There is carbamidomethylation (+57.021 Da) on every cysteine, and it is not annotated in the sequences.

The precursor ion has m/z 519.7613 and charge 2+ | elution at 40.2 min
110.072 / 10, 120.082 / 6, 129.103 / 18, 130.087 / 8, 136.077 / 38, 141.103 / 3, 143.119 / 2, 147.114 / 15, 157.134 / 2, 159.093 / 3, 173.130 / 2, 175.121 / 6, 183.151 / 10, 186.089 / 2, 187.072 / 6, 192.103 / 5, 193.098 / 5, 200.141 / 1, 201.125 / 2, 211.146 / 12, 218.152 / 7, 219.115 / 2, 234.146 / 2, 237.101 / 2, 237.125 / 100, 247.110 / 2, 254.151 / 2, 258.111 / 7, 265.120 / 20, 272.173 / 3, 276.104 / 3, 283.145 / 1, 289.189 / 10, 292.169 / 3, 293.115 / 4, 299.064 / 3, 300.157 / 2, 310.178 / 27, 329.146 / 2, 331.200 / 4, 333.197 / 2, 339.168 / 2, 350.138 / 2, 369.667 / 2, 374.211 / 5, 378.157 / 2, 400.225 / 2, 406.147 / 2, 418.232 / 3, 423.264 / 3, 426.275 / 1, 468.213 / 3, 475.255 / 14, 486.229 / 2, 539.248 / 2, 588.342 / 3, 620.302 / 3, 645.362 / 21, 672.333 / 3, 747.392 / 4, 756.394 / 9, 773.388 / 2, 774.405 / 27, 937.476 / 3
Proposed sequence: TYEGIGEAAK - 99%
PTMs: none | Calculated mass: 1037.5029 Da | Mass error: +4.9 ppm | Backbone bonds with an ion: 9 of 9 | Measured neutral mass: 1037.508 Da | Residues the ladder does not order: none
Annotation:
129.103	y1-H2O+
130.087	y1-NH3+
136.077	immonium Y
147.114	y1+
187.072	int(EG)
200.141	y2-H2O+
201.125	y2-NH3+
218.152	y2+
237.125	a2+
247.110	b2-H2O+
258.111	int(GEA)
265.120	b2+
289.189	y3+
293.115	int(YE)
300.157	int(EGI)
329.146	int(GEAA)
350.138	int(YEG)
400.225	y4-H2O+
418.232	y4+
475.255	y5+
588.342	y6+
645.362	y7+
756.394	y8-H2O+
774.405	y8+
937.476	y9+

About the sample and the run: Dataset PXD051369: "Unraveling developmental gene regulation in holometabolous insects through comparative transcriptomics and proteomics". Derived from Bombyx mori. Experimental condition: material: whole animal; time: egg, freshly laid (white); stage: egg. Proteins were digested with trypsin. Fragmentation: HCD; instrument: Orbitrap Exploris 480.